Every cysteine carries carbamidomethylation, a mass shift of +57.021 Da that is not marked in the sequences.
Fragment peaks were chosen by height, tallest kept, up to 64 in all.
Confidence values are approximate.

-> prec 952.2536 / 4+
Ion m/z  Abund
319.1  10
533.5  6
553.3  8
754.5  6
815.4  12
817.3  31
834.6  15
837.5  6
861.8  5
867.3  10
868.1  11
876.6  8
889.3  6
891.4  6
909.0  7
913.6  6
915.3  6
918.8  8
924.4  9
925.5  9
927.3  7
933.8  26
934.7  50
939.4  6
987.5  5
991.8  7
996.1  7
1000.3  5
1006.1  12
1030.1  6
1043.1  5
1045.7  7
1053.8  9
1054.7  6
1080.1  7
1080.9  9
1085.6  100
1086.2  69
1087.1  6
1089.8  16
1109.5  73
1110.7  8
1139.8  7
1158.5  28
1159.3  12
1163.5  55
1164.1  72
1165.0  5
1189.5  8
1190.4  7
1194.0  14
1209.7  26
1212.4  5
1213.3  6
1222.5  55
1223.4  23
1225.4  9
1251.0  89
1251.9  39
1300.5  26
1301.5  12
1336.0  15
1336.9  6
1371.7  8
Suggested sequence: NGFYAPAAMAAAAVGGAPTQATLVDPNKLVLALLHEDK (strong)
Modifications: none | Mass error: -0.5 ppm | Matched intensity: 47% | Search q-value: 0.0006 | Source protein: ubiquitinyl hydrolase 1 (CHLRE_07g336200v5, A0A2K3DKA3) | Residues: 1270-1307 | Precursor neutral mass: 3804.985 Da | Order taken from the database: N1-G2, Y4-A5, P6-A12, T19-A32, L33-K38
Fragment annotation: {"b3": 319.1, "b5": 553.3, "y6": 754.5, "y23+++": 815.4, "y24+++": 834.6, "y25+++": 867.3, "b23-H2O++": 1043.1, "y33+++": 1085.6, "y20++": 1109.5, "y21++": 1158.5, "y35+++": 1163.5, "b13-H2O": 1189.5, "y22++": 1194.0, "y36+++": 1212.4, "y23-H2O++": 1213.3, "y23++": 1222.5, "y24++": 1251.0, "y25++": 1300.5, "y26++": 1336.0}

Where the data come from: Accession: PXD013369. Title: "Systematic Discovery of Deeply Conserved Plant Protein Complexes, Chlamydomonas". In terms of species, the sample is from Chlamydomonas reinhardtii. The protein sample was treated with trypsin for digestion. Fragment m/z values are accurate only to about 0.5.